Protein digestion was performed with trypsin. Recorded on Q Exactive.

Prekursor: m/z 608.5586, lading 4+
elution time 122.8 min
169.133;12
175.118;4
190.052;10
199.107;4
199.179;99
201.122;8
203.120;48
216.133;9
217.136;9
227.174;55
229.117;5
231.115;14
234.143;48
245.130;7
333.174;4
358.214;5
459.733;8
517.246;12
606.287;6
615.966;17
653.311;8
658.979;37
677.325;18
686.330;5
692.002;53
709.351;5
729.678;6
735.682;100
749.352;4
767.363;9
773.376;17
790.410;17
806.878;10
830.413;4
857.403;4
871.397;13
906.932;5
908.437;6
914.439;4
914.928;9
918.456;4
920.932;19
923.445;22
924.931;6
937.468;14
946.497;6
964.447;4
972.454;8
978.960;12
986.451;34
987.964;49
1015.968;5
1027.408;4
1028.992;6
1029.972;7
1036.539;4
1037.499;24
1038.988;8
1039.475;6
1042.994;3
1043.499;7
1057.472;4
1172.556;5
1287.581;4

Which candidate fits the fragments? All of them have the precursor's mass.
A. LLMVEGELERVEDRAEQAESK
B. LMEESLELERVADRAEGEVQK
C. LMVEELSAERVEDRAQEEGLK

A.

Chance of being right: 0.99
Matched peaks:
y2	234.143
y8	918.456
y8²⁺	459.733
y9²⁺	517.246
y12²⁺	709.351
y14²⁺	830.413
y16²⁺	923.445
y16³⁺	615.966
y17²⁺	987.964
y17³⁺	658.979
y18²⁺	1037.499
y18³⁺	692.002
y19³⁺	735.682
y20³⁺	773.376
b2	227.174
b3	358.214
y2-H2O	216.133
y16-H2O²⁺	914.439
y16-NH3²⁺	914.928
y17-H2O²⁺	978.960
y18-NH3²⁺	1028.992
a2	199.179
VE-CO internal	201.122
MV-CO internal	203.120
LM-CO internal	217.136
VE internal	229.117
MV internal	231.115
LM internal	245.130